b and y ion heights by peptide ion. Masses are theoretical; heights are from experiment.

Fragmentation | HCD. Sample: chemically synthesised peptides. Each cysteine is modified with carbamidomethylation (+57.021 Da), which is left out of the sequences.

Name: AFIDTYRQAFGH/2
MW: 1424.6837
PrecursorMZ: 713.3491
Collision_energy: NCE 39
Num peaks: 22
156.077 100 y1
213.098 48 y2
219.113 35 b2
332.197 2 b3
360.167 10 y3
431.204 8 y4
447.224 3 b4
490.241 3 y8 2+
547.754 1 y9 2+
548.271 2 b5
559.262 2 y5
604.296 2 y10 2+
715.363 4 y6
867.436 5 b7
878.427 5 y7
979.474 12 y8
995.495 5 b8
1066.532 3 b9
1094.501 18 y9
1207.585 9 y10
1213.600 2 b10
1270.621 3 b11

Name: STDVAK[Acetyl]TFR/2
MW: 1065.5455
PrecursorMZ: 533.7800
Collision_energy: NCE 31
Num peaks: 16
175.119 7 y1
189.087 18 b2
297.174 1 y4 2+
304.114 35 b3
322.187 7 y2
332.692 5 y5 2+
382.227 3 y6 2+
403.182 5 b4
423.235 21 y3
474.219 3 b5
490.264 1 y8 2+
593.341 36 y4
664.378 100 y5
763.446 33 y6
878.473 69 y7
979.521 1 y8

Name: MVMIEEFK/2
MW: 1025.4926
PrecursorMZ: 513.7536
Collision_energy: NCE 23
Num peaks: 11
231.116 43 b2
294.181 4 y2
362.157 6 b3
398.699 6 y6 2+
423.224 2 y3
448.233 2 y7 2+
475.241 1 b4
552.266 8 y4
665.350 16 y5
796.391 100 y6
895.459 18 y7

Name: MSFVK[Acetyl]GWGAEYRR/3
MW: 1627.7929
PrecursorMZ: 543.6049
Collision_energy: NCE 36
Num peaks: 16
175.119 25 y1
219.080 10 b2
247.645 2 y3 2+
366.148 2 b3
376.196 4 y6 2+
469.236 8 y7 2+
494.283 9 y3
497.746 44 y8 2+
582.799 84 y9 2+
623.326 3 y4
632.333 63 y10 2+
694.363 2 y5
705.867 57 y11 2+
749.383 100 y12 2+
751.385 4 y6
994.485 8 y8

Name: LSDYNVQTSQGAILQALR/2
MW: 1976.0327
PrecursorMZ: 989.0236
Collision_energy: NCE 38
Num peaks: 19
175.119 43 y1
201.123 12 b2
288.203 15 y2
316.150 47 b3
359.240 29 y3
479.214 6 b4
487.299 33 y4
593.257 14 b5
600.383 42 y5
692.325 13 b6
713.467 25 y6
784.504 11 y7
841.525 60 y8
969.584 30 y9
1056.616 76 y10
1157.664 88 y11
1285.722 100 y12
1384.791 26 y13
1498.834 10 y14